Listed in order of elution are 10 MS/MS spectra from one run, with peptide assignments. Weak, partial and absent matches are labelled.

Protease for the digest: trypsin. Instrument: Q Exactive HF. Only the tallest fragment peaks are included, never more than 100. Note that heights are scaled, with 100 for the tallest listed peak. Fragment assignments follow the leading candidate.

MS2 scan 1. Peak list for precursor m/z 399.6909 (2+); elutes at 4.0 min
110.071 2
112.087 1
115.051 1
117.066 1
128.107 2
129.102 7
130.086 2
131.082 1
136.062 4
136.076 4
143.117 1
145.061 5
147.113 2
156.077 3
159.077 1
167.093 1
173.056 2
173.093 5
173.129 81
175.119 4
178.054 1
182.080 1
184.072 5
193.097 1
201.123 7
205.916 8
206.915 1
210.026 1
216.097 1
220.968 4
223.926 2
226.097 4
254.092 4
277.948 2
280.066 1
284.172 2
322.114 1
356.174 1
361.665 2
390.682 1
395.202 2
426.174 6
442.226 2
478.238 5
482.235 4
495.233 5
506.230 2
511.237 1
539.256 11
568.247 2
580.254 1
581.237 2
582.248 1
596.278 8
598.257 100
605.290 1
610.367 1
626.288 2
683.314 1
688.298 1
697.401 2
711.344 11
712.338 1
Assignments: -
Assignment: unidentified
Observed mass: 797.367 Da

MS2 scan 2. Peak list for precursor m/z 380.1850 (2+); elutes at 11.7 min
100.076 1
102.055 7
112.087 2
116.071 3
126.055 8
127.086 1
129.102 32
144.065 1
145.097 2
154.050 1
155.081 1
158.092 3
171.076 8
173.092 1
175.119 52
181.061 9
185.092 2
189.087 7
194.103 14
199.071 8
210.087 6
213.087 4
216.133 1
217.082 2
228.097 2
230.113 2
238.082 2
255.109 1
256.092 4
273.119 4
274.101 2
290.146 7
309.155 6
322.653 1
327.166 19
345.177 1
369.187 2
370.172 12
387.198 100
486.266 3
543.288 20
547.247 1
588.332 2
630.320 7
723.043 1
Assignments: 175.119 y1; 290.146 y2; 387.198 y3; 486.266 y4; 543.288 y5; 630.320 y6; 217.082 b2; 274.101 b3; 158.092 y1-NH3; 273.119 y2-NH3; 369.187 y3-H2O; 370.172 y3-NH3; 199.071 b2-H2O; 256.092 b3-H2O; 102.055 a1; 189.087 a2; 185.092 int. PD-CO; 213.087 int. PD; 112.087 R-NH3 immonium
Assignment: ESGVPDR [very high, 99%]
Bonds covered: 6 of 6 | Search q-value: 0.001 | Observed mass: 758.355 Da

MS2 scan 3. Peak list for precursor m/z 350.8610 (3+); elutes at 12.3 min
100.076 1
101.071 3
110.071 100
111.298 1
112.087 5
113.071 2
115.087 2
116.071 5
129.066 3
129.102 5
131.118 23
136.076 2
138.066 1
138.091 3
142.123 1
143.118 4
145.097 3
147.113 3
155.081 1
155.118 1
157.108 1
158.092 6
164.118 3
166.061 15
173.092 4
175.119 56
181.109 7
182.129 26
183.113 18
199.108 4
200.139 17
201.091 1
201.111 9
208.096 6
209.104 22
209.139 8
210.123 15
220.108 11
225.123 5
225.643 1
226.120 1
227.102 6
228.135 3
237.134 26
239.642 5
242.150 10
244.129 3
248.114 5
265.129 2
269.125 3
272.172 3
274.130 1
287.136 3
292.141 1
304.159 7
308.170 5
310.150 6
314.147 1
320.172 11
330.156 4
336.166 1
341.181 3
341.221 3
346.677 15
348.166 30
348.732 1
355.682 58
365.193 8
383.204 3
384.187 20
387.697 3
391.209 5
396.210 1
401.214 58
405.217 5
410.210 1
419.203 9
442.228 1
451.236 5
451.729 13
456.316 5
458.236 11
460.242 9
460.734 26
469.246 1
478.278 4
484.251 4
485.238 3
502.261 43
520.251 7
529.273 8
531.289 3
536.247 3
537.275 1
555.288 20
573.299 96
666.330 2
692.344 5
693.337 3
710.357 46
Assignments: -
Assignment: not identified
Observed mass: 1049.561 Da

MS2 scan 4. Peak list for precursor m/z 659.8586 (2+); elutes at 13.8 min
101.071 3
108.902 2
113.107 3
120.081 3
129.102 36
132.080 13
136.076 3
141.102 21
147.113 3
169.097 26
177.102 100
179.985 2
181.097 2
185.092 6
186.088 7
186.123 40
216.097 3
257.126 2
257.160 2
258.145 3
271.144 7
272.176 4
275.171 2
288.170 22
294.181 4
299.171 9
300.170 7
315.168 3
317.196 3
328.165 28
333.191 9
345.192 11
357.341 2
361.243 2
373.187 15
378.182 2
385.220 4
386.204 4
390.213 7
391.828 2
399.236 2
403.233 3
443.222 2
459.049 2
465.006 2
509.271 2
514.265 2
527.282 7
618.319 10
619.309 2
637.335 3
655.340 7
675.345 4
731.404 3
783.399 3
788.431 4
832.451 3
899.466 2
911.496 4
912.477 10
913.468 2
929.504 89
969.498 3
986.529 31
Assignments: -
Assignment: no peptide assigned
Observed mass: 1317.703 Da

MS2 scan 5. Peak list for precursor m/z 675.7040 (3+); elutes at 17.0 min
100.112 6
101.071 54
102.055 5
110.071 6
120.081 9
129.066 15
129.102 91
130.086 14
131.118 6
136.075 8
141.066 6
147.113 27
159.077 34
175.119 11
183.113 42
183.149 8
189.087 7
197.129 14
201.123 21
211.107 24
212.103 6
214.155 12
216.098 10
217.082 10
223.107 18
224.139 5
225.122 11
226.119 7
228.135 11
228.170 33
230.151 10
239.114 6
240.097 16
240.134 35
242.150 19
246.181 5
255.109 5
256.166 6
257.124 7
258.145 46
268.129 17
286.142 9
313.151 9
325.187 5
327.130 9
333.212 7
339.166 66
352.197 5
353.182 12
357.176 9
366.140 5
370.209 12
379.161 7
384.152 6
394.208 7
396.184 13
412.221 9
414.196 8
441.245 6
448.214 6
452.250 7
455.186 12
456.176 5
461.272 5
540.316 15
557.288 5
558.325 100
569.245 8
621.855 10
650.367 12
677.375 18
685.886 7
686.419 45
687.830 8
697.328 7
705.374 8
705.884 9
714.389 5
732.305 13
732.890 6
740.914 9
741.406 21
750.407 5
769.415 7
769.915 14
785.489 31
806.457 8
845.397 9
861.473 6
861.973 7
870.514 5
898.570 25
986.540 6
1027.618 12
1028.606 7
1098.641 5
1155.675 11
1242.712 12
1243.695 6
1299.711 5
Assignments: 147.113 y1; 246.181 y2; 333.212 y3; 461.272 y5; 558.325 y6; 686.419 y7; 785.489 y8; 898.570 y9; 1027.618 y10; 1098.641 y11; 228.135 b2; 129.102 y1-H2O; 130.086 y1-NH3; 228.170 y2-H2O; 540.316 y6-H2O; 705.884 y14-H2O²⁺; 769.915 y15-H2O²⁺; 211.107 b2-NH3; 339.166 b3-NH3; 452.250 b4-NH3; 101.071 a1; 216.098 int. GAS; 226.119 int. PGA; 240.134 int. ASV-H2O; 258.145 int. ASV; 313.151 int. PGAS; 370.209 int. QLQ; 412.221 int. PGASV; 102.055 E immonium
Assignment: QVQLQQSDAELVKPGASVK [very high, 99%]
Bonds covered: 11 of 18 | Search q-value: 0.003 | Observed mass: 2024.090 Da

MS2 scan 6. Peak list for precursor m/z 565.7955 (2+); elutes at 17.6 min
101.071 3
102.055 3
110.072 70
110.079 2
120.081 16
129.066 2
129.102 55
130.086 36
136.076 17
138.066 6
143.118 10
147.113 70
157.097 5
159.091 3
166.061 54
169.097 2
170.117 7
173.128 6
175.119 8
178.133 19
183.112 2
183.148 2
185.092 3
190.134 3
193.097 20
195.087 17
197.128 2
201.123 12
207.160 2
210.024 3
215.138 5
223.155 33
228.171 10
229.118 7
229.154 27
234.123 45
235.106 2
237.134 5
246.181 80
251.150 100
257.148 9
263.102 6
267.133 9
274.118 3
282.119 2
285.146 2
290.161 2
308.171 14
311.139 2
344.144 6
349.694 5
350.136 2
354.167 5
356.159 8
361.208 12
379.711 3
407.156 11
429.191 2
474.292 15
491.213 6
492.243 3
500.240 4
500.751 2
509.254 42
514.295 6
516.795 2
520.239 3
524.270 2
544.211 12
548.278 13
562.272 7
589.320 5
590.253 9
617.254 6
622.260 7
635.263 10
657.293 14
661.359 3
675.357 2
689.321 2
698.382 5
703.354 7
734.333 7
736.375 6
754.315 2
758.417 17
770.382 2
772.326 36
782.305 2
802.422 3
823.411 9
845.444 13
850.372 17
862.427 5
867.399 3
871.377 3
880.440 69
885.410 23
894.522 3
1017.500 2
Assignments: 147.113 y1; 246.181 y2; 361.208 y3; 474.292 y4; 589.320 y5; 880.440 y8; 1017.500 y9; 509.254 y9²⁺; 251.150 b2; 308.171 b3; 657.293 b6; 770.382 b7; 885.410 b8; 129.102 y1-H2O; 130.086 y1-NH3; 228.171 y2-H2O; 229.154 y2-NH3; 862.427 y8-H2O; 290.161 b3-H2O; 867.399 b8-H2O; 223.155 a2; 195.087 int. HG; 201.123 int. DL-CO; 229.118 int. DL; 235.106 int. SF; 263.102 int. FD; 282.119 int. HGS; 344.144 int. DLD; 350.136 int. SFD; 407.156 int. GSFD; 491.213 int. FDLD; 110.072 H immonium; 120.081 F immonium
Assignment: LHGSFDLDVK [very high, 99%]
Bonds covered: 8 of 9 | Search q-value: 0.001 | Observed mass: 1129.576 Da

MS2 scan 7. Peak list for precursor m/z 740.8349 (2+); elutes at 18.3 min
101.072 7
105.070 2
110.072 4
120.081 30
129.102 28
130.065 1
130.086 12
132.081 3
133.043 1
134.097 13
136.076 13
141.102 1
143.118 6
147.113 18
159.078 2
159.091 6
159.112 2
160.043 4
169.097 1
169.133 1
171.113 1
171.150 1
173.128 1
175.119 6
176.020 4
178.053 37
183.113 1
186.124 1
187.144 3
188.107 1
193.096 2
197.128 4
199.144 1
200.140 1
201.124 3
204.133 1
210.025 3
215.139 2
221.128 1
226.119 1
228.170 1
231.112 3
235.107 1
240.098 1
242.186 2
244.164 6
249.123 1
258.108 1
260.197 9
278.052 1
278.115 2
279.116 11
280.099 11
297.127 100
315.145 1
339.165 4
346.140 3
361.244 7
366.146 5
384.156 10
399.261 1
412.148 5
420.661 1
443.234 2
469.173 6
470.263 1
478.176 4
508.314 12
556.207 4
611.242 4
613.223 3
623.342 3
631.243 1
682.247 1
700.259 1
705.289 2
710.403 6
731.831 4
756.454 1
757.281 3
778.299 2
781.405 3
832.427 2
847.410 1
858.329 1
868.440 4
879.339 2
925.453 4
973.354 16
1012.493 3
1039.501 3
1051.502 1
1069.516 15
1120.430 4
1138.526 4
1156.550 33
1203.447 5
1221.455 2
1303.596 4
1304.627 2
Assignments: -
Assignment: no peptide assigned
Observed mass: 1479.655 Da

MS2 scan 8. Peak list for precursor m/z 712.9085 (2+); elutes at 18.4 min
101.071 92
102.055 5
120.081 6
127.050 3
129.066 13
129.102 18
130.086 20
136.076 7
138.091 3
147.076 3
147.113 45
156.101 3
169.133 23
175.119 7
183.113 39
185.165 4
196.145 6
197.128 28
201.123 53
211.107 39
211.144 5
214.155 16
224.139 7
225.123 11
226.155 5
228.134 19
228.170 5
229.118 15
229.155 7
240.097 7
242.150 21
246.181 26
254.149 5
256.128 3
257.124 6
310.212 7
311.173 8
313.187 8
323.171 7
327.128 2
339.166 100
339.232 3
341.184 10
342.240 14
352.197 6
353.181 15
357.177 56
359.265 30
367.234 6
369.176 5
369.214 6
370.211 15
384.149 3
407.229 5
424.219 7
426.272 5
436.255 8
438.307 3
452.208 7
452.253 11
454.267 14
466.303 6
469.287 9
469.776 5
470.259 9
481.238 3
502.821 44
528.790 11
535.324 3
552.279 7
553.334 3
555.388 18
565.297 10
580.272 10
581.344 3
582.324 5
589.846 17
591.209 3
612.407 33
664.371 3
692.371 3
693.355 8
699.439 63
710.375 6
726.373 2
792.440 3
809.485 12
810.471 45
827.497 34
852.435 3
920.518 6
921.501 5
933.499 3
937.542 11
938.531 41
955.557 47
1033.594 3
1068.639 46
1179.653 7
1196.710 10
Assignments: -
Assignment: none found
Observed mass: 1423.802 Da

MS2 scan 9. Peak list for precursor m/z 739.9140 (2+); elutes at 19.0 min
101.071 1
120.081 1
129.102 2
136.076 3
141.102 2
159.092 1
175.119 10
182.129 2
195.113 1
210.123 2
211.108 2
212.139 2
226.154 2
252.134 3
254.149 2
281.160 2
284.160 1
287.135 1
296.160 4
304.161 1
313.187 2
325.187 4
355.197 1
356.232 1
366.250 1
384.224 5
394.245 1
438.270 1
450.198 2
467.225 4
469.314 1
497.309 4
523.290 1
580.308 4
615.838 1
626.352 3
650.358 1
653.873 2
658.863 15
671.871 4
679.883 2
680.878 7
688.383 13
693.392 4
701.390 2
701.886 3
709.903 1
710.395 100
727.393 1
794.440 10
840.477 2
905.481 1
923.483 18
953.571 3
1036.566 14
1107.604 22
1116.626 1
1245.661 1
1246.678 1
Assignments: -
Assignment: none found
Observed mass: 1477.813 Da

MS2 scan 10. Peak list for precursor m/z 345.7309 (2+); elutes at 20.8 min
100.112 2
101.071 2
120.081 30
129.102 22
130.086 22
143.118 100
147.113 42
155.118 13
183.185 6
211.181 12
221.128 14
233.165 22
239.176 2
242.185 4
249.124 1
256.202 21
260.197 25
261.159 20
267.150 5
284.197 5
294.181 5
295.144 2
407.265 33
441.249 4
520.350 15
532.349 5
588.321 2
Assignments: -
Assignment: none found
Observed mass: 689.447 Da